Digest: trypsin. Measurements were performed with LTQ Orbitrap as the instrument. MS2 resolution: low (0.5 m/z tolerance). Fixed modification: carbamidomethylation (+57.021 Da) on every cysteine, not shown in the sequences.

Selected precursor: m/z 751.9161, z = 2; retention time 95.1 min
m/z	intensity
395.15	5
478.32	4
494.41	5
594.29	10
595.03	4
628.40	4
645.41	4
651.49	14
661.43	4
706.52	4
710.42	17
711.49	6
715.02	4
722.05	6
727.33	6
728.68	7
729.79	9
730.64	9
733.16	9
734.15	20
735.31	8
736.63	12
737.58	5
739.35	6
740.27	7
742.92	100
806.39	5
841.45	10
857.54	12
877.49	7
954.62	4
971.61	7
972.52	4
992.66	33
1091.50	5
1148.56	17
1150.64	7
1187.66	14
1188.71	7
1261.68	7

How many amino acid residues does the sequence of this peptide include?
Residue count: 14.

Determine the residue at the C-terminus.
Lysine, i.e. K.

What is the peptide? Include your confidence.
QLLGVDANTLMSLK
Posterior probability: 99%

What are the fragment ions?
y4: 478.32
y7: 806.39
y8: 877.49
y9: 992.66
y10: 1091.50
y11: 1148.56
y12: 1261.68
b4-17: 395.15
b5-17: 494.41
precursor-18^2: 742.92

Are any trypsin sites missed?
Missed sites: 0.

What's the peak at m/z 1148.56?
m/z 1148.56 is due to y11, that is, the last 11 residues (GVDANTLMSLK), charge 1+.

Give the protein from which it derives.
Replication factor A protein 1 (RFA1, P22336), residues 543 to 556.

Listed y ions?
y4, y7, y8, y9, y10, y11 and y12.